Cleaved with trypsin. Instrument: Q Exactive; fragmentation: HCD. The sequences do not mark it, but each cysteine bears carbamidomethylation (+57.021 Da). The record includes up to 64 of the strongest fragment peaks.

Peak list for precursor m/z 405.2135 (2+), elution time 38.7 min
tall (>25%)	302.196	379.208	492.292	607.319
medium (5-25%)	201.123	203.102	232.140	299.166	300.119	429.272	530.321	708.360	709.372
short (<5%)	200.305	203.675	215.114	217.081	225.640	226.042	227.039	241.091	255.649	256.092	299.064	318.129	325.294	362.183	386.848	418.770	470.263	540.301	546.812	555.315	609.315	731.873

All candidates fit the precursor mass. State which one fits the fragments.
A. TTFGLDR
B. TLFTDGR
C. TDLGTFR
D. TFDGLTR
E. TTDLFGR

TTDLFGR, candidate E.

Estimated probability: 0.99
Explained peaks:
ion	m/z
b2	203.102
y2-NH3	215.114
internal-TD	217.081
y2	232.140
b3-H2O	300.119
b3	318.129
y3-NH3	362.183
y3	379.208
y4	492.292
y5	607.319
y6	708.360